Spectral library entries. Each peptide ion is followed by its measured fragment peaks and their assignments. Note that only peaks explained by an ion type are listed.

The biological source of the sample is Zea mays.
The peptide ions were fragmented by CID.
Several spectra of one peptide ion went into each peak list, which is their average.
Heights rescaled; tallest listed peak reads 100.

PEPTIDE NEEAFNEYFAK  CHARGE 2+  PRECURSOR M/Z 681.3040
Peak: 244.09 / 31 <b2>
Peak: 333.15 / 11 <internal AFN>
Peak: 356.10 / 23 <b3-NH3>
Peak: 365.21 / 18 <y3>
Peak: 373.13 / 40 <b3>
Peak: 427.14 / 21 <b4-NH3>
Peak: 444.17 / 28 <b4>
Peak: 528.27 / 27 <y4>
Peak: 573.22 / 14 <b5-H2O>
Peak: 657.31 / 30 <y5>
Peak: 672.29 / 18 <precursor-H2O^2+>
Peak: 672.79 / 21 <precursor-H2O^2+ M+1>
Peak: 754.33 / 15 <y6-NH3>
Peak: 771.35 / 91 <y6>
Peak: 918.42 / 90 <y7>
Peak: 989.46 / 100 <y8>
Peak: 1118.50 / 80 <y9>
Reliability: near certain, 99%

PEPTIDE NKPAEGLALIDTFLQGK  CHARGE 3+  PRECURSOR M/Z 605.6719
Peak: 332.19 / 10 <y3>
Peak: 445.27 / 13 <y4>
Peak: 539.27 / 14 <internal PAEGLA>
Peak: 592.34 / 20 <y5>
Peak: 597.29 / 30 <b6>
Peak: 693.38 / 32 <y6>
Peak: 710.37 / 38 <b7>
Peak: 781.41 / 85 <b8>
Peak: 790.39 / 8 <y7-H2O>
Peak: 808.41 / 100 <y7>
Peak: 894.49 / 58 <b9>
Peak: 921.49 / 54 <y8>
Peak: 1034.58 / 13 <y9>
Peak: 1105.60 / 8 <y10>
Reliability: near certain, 99%

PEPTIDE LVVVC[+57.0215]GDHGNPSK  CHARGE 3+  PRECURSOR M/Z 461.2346
Peak: 185.16 / 27 <a2>
Peak: 331.19 / 22 <y3>
Peak: 406.18 / 14 <y8^2+>
Peak: 445.23 / 20 <y4>
Peak: 477.68 / 24 <y9-NH3^2+>
Peak: 486.19 / 28 <y9^2+>
Peak: 502.25 / 29 <y5>
Peak: 535.73 / 66 <y10^2+>
Peak: 585.26 / 33 <y11^2+>
Peak: 634.80 / 10 <y12^2+>
Peak: 639.31 / 63 <y6>
Peak: 754.34 / 10 <y7>
Peak: 811.36 / 72 <y8>
Peak: 954.36 / 16 <y9-NH3>
Peak: 971.39 / 100 <y9>
Reliability: near certain, 99%

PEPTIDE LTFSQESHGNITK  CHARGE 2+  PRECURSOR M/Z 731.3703
Peak: 248.16 / 29 <y2>
Peak: 344.19 / 26 <b3-H2O>
Peak: 532.30 / 42 <y5>
Peak: 550.76 / 36 <y10^2+>
Peak: 551.25 / 29 <y10^2+ M+1>
Peak: 577.29 / 14 <b5>
Peak: 615.29 / 19 <y11-H2O^2+>
Peak: 624.29 / 100 <y11^2+>
Peak: 666.31 / 18 <y12-NH3^2+>
Peak: 669.36 / 36 <y6>
Peak: 674.82 / 58 <y12^2+>
Peak: 722.35 / 49 <precursor-H2O^2+>
Peak: 722.85 / 71 <precursor-NH3^2+>
Peak: 756.39 / 75 <y7>
Peak: 885.43 / 73 <y8>
Peak: 930.42 / 17 <b8>
Peak: 996.46 / 12 <y9-NH3>
Peak: 1013.49 / 34 <y9>
Peak: 1100.52 / 63 <y10>
Peak: 1214.57 / 19 <b11>
Peak: 1247.58 / 29 <y11>
Reliability: near certain, 99%

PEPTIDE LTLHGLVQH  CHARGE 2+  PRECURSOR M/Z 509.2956
Peak: 266.12 / 13 <y2-H2O>
Peak: 267.10 / 21 <y2-NH3>
Peak: 270.18 / 12 <internal GLV>
Peak: 284.13 / 18 <y2>
Peak: 337.17 / 16 <y6-NH3^2+>
Peak: 345.68 / 45 <y6^2+>
Peak: 383.20 / 17 <y3>
Peak: 402.22 / 17 <y7^2+>
Peak: 407.23 / 33 <internal HGLV>
Peak: 421.25 / 17 <internal LHGL>
Peak: 437.28 / 25 <a4>
Peak: 452.75 / 23 <y8^2+>
Peak: 465.27 / 20 <b4>
Peak: 494.30 / 18 <a5>
Peak: 496.28 / 16 <y4>
Peak: 500.78 / 11 <precursor-NH3^2+>
Peak: 504.29 / 12 <b5-H2O>
Peak: 522.30 / 58 <b5>
Peak: 536.28 / 32 <y5-NH3>
Peak: 553.30 / 95 <y5>
Peak: 607.38 / 28 <a6>
Peak: 617.37 / 11 <b6-H2O>
Peak: 635.38 / 63 <b6>
Peak: 673.33 / 15 <y6-NH3>
Peak: 690.36 / 100 <y6>
Peak: 706.45 / 15 <a7>
Peak: 716.44 / 10 <b7-H2O>
Peak: 734.44 / 55 <b7>
Peak: 803.44 / 35 <y7>
Peak: 862.50 / 31 <b8>
Peak: 904.49 / 15 <y8>
Peak: 905.49 / 16 <y8 M+1>
Reliability: near certain, 99%